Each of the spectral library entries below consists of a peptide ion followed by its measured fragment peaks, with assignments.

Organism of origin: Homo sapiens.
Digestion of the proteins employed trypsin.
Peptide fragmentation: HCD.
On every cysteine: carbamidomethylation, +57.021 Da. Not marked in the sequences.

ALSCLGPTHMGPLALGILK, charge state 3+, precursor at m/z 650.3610
102.0550	4	?
105.0661	11	?
110.0713	8	immonium H
120.0809	8	?
129.1021	10	y1-H2O
130.0862	6	y1-NH3
133.0428	4	immonium C(cam)
136.0753	14	?
147.1124	15	y1
157.1332	100	a2
183.1488	5	?
185.1281	52	b2
186.0869	5	?
201.1229	4	internal-LS
213.0321	4	?
220.0748	5	internal-SC-CO
231.1695	4	?
244.0925	6	?
246.1275	4	?
248.0695	20	internal-SC
260.1963	17	y2
270.1443	7	?
272.1593	9	b3
323.1698	4	?
361.1545	6	internal-LSC
393.1881	4	internal-GPTH
404.7504	4	?
405.2500	6	?
414.1812	4	b4-H2O
430.3016	8	y4
432.1862	5	b4
464.7325	7	?
502.2493	10	?
524.2266	6	internal-PTHMG
543.3822	5	y5
575.3434	12	y11(2+)
614.4186	5	y6
619.3316	6	?
644.3553	5	precursor-H2O(3+)
674.3926	16	y13(2+)
696.8427	6	?
697.3438	7	?
702.9034	59	y14(2+)
711.4371	14	?
712.4466	16	?
715.3604	5	?
736.4304	4	?
759.4458	36	y15(2+)
810.4365	4	?
824.5607	8	y8
839.4604	20	y16(2+)
841.4344	4	?
881.5793	22	y9
882.5975	9	?
882.9767	74	y17(2+)
884.4943	9	?
928.4581	8	?
929.4641	11	?
946.5624	5	?
1012.6217	11	y10
1019.6343	4	?
1020.6216	4	?
1071.5269	5	?
1145.6053	4	?
How sure: confident

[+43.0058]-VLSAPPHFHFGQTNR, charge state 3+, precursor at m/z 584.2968
120.0808	4	immonium F
136.0759	6	?
141.1023	5	?
143.0816	43	b1
153.0771	5	?
166.0617	6	?
173.1283	4	internal-LS-CO
175.1191	11	y1
181.0719	7	?
183.1130	7	internal-LS-H2O
185.1649	16	?
201.1231	6	internal-LS
202.0820	4	?
213.1598	5	?
223.1557	4	?
235.1190	21	internal-PH
251.1505	7	?
254.1503	8	?
256.1655	17	b2
257.1395	8	internal-HF-CO
272.1714	15	?
282.1815	10	?
285.1351	14	internal-HF
294.1562	5	?
313.1984	17	?
325.1868	23	b3-H2O
332.1713	6	internal-PPH
343.1969	4	b3
382.1869	7	internal-PHF
396.2239	5	b4-H2O
405.1874	5	?
428.2609	67	?
430.2118	8	y7(2+)
451.2444	5	?
479.2408	8	internal-PPHF
503.7470	5	y8(2+)
518.3077	4	?
524.3304	18	?
542.3408	32	?
562.3225	6	?
566.3523	28	?
567.3345	52	?
572.2756	34	y9(2+)
575.2883	14	y5
611.7972	5	y10-H2O(2+)
616.2982	4	internal-PPHFH
620.8026	30	y10(2+)
660.3243	5	y11-H2O(2+)
669.3286	100	y11(2+)
704.8461	9	y12(2+)
722.3576	28	y6
745.4379	5	?
748.3643	8	y13(2+)
748.8642	10	y13(2+) isotope
804.9061	6	y14(2+)
805.4063	7	y14(2+) isotope
859.4170	45	y7
873.4923	12	?
986.5754	9	?
1006.4858	36	y8
1143.5435	23	y9
1223.5813	4	y10-NH3
1240.5962	37	y10
1337.6602	5	y11
How sure: confident

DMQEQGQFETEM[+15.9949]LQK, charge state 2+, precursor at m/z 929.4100
110.0727	13	?
116.4484	8	?
147.1138	13	y1
171.0777	28	?
182.7670	14	?
194.6001	11	?
204.0885	12	?
219.0814	66	a2
223.9861	13	?
240.0994	14	internal-QE-H2O
241.9116	11	?
247.0773	35	b2
258.1107	63	internal-QE
263.2616	13	?
264.1043	15	?
272.1753	23	?
275.1732	23	y2
375.1359	57	b3
386.1732	16	internal-QEQ
388.2576	25	y3
407.0391	23	?
484.0344	20	?
504.1809	96	b4
535.2946	17	y4
664.3391	22	y5
765.3886	78	y6
797.3677	25	y13-H2O(2+)
894.4352	52	y7
911.9409	29	?
920.4556	55	?
941.2277	18	?
977.5119	22	?
1041.5052	60	y8
1064.5312	64	?
1162.5933	34	?
1226.5691	100	y10
1355.6360	24	?
1654.1029	21	?
How sure: confident